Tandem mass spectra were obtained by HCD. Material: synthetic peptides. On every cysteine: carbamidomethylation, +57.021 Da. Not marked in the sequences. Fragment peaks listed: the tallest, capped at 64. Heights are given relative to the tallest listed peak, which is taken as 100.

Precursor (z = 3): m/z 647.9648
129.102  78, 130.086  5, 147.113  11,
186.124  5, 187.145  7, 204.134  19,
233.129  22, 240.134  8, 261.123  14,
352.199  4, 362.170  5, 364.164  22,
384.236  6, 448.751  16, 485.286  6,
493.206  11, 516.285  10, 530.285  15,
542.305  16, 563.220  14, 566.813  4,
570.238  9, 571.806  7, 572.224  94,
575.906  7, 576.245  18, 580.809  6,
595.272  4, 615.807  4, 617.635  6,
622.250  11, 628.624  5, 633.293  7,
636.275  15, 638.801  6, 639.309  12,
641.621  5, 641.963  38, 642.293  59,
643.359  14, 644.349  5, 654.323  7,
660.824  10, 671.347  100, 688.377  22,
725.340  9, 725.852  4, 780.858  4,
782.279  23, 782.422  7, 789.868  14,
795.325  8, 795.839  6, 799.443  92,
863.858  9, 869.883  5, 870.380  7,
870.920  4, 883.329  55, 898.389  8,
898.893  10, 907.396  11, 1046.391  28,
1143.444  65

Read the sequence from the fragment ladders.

Precursor m/z 647.9648, charge 3+, neutral mass 1940.873 Da.

y ladder from the C-terminus, baseline water + proton = 19.018:
y1 147.113: +128.095 = K
y2 204.134: +57.021 = G
y3 364.164: +160.030 = C(+57.02)
y4 493.206: +129.042 = E
y5 622.250: +129.044 = E
y6 782.279: +160.029 = C(+57.02)
y7 883.329: +101.050 = T
y8 1046.391: +163.062 = Y
y9 1143.444: +97.053 = P
From the end of the y ladder to the whole peptide (MH+): 798.44 = an unresolved gap

Beginning at a proton (1.007), read the b ions from the N-terminus:
b? 384.236: +383.229 = an unresolved gap
b? 485.286: +101.050 = T
b? 542.305: +57.019 = G
b? 671.347: +129.042 = E
b? 799.443: +128.096 = K

Result: {383.229}TGEKPYTCEECGK, incomplete where a mass is shown.

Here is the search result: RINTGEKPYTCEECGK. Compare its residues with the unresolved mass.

RIN weighs 383.228, for the gap of 383.229.
Whole peptide: calculated 1940.872 Da, measured 1940.873.

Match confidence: almost certain, 99%
Matched peaks:
mz,ion
129.102,y1-H2O+
130.086,y1-NH3+
147.113,y1+
186.124,y2-H2O+
204.134,y2+
233.129,PY-CO internal
261.123,PY internal
362.170,PYT internal
364.164,y3+
384.236,b3+
448.751,b8++
485.286,b4+
493.206,y4+
530.285,b9++
542.305,b5+
563.220,y9-H2O++
571.806,b10-H2O++
572.224,y9++
580.809,b10++
622.250,y5+
636.275,y10++
641.963,prec-H2O+++
642.293,prec-NH3+++
654.323,b6-NH3+
660.824,b11++
671.347,b6+
725.340,b12++
780.858,b13-H2O++
782.279,y6+
782.422,b7-NH3+
789.868,b13++
799.443,b7+
869.883,b14++
870.380,b14++ iso1
883.329,y7+
898.389,b15++
898.893,b15++ iso1
1046.391,y8+
1143.444,y9+